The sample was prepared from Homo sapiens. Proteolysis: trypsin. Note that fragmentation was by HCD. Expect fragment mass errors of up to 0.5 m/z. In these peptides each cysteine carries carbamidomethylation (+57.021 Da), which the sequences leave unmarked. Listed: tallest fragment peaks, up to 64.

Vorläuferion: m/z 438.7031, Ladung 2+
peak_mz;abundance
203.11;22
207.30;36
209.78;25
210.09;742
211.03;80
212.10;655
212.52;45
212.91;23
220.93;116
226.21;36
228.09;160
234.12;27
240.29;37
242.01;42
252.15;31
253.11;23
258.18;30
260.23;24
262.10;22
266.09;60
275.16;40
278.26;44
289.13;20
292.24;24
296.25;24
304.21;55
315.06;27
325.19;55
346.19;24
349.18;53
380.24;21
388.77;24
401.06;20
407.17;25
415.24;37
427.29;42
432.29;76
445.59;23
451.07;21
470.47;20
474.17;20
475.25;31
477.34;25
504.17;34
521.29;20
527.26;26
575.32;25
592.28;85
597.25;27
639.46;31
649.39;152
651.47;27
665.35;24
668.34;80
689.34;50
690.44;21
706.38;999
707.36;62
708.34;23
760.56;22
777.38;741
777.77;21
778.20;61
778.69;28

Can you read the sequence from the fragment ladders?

The precursor at m/z 438.7031 with charge 2+ has a neutral mass of 875.392 Da.

y series | from C-terminus | start H2O + H+ (19.018):
y2 304.21: +285.19 = a gap, perhaps E + R, or V + W
y3 432.29: +128.08 = K/Q
y4 592.28: +159.99 = C(+57.02)
y5 649.39: +57.11 = G
y6 706.38: +56.99 = G
y7 777.38: +71.00 = A
Last y -> MH+ (whole peptide): 99.02 = V

Sequence with mass gaps: VAGGC(K/Q)[285.19].

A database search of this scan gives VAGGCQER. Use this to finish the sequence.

285.19 = ER (calculated 285.144)
The whole peptide comes to 875.392 Da, against 875.392 measured.

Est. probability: 99%
Assigned peaks: [(706.38, "y6"), (210.09, "b3-H2O"), (777.38, "y7"), (228.09, "b3"), (649.39, "y5"), (592.28, "y4"), (432.29, "y3"), (707.36, "y6 M+1"), (304.21, "y2"), (689.34, "y6-NH3"), (427.29, "b5-H2O"), (415.24, "y3-NH3"), (575.32, "y4-NH3"), (690.44, "y6-NH3 M+1")]